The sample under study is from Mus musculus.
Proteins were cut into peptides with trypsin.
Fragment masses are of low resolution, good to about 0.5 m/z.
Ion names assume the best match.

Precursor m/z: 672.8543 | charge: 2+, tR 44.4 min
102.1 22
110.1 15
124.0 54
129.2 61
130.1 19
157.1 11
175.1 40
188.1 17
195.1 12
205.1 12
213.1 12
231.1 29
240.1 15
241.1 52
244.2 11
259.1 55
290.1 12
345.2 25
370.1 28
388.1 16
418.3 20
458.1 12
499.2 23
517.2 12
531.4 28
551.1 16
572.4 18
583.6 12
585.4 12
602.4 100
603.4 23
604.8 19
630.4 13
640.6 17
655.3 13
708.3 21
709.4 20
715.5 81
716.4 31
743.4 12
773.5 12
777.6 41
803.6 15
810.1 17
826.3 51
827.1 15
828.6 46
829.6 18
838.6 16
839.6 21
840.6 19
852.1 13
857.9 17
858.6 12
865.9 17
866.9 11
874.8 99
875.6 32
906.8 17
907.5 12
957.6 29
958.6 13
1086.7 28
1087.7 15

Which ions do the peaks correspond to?
175.1 y1 +R | 290.1 y2 +D | 418.3 y3 +K | 531.4 y4 +L | 602.4 y5 +A | 715.5 y6 +I | 828.6 y7 +L | 957.6 y8 +E | 1086.7 y9 +E | 259.1 b2 +EE | 388.1 b3 +E | 517.2 b4 +E | 630.4 b5 +L | 743.4 b6 +I | 157.1 y1-H2O | 585.4 y5-NH3 | 241.1 b2-H2O | 370.1 b3-H2O | 499.2 b4-H2O | 102.1 a1 | 231.1 a2 | 603.4 y5 isotope | 716.4 y6 isotope | 829.6 y7 isotope | 958.6 y8 isotope | 1087.7 y9 isotope

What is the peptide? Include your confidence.
EEEELIALKDR, probability 99%

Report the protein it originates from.
Troponin T, slow skeletal muscle (Tnnt1, O88346), residues 92 to 102.

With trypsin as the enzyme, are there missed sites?
Uncut after K9; total 1.

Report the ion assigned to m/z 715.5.
The m/z 715.5 peak is y6, meaning the last 6 residues (IALKDR), charge 1+.

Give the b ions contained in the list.
b2, b3, b4, b5 and b6.